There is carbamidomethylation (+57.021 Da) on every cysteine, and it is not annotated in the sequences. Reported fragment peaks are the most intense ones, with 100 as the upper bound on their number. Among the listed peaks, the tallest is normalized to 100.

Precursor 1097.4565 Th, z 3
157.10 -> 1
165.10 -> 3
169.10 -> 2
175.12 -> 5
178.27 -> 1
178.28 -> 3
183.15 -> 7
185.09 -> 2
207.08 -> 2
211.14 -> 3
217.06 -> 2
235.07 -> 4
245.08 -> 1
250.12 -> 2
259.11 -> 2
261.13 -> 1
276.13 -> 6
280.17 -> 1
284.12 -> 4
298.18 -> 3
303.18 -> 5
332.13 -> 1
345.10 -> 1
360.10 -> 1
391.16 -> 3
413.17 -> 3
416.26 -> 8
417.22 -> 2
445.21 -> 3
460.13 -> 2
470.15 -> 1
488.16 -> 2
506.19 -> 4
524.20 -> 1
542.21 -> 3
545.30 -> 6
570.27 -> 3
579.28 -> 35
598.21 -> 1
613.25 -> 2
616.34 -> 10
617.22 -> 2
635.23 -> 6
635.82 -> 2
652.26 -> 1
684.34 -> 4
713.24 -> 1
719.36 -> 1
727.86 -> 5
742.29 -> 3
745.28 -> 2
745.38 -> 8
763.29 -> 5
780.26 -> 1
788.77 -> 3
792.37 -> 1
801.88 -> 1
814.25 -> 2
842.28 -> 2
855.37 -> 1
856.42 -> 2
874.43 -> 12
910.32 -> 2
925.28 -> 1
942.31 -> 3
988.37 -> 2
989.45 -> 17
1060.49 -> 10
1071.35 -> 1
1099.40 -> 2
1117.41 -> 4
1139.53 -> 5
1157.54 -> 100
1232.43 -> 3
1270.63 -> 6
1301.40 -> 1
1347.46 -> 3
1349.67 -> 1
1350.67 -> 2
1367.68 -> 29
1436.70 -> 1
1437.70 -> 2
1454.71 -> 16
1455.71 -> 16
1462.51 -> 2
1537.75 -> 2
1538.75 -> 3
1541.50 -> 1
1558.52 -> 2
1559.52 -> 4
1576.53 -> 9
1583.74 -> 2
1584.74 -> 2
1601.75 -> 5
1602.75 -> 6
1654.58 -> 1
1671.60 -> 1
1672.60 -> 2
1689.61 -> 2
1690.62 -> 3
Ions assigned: y1 at 175.12; y2 at 303.18; y3 at 416.26; y4 at 545.30; y5 at 616.34; y6 at 745.38; y7 at 874.43; y8 at 989.45; y9 at 1060.49; y10 at 1157.54; y10++ at 579.28; y11 at 1270.63; y11++ at 635.82; y12 at 1367.68; y12++ at 684.34; y13 at 1454.71; y13++ at 727.86; y14 at 1601.75; b2 at 276.13; b3 at 391.16; b4 at 506.19; b5 at 635.23; b6 at 763.29; b9 at 988.37; b10 at 1117.41; b11 at 1232.43; b12 at 1347.46; b14 at 1576.53; b15 at 1689.61; y7-H2O at 856.42; y10-H2O at 1139.53; y10-H2O++ at 570.27; y12-H2O at 1349.67; y13-H2O at 1436.70; y14-CH4SO at 1537.75; y14-H2O at 1583.74; y14-H2O++ at 792.37; b2-NH3 at 259.11; b5-H2O at 617.22; b6-H2O at 745.28; b10-H2O at 1099.40; b14-H2O at 1558.52; b14-NH3 at 1559.52; b15-H2O at 1671.60; b15-NH3 at 1672.60; int(SP-CO) at 157.10; int(PA) at 169.10; int(PL-CO) at 183.15; int(SP) at 185.09; int(M(ox)S-CO) at 207.08; int(PL) at 211.14; int(M(ox)S-H2O) at 217.06; int(M(ox)S) at 235.07; int(DE) at 245.08; int(IM(ox)) at 261.13; int(SPL-H2O) at 280.17; int(PAD) at 284.12; int(SPL) at 298.18; int(M(ox)SP) at 332.13; int(DDN) at 345.10; int(DDE) at 360.10; int(PADE) at 413.17; int(IM(ox)SP) at 445.21; int(DDND) at 460.13; int(DEQN(-nh3)) at 470.15; int(QDDE) at 488.16; int(PADEE) at 542.21; int(PADEEA) at 613.25; y12-H2O isotope at 1350.67; y13-H2O isotope at 1437.70; y13 isotope at 1455.71; y14-CH4SO isotope at 1538.75; y14-H2O isotope at 1584.74; y14 isotope at 1602.75; b15 isotope at 1690.62
Peptide matches:
1. FQDDEQN(-nh3)AGEDDNDIM(ox)SPLPADEEAELQR [0.70]
Neutral mass: 3289.348 Da

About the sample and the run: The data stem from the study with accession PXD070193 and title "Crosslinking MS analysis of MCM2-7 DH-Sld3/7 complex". This sample is of Saccharomyces cerevisiae origin. The sample: run type: fraction series; material: purified MCM2-7 double hexamer-Sld3/Sld7 protein complex; treatment: BS3 crosslinking; dose: 5 mM BS3; extract: tryptic peptides, size exclusion enriched crosslinked peptides; fraction: SEC fraction 7. Protease for the digest: trypsin. MS/MS acquired on Orbitrap Fusion Lumos.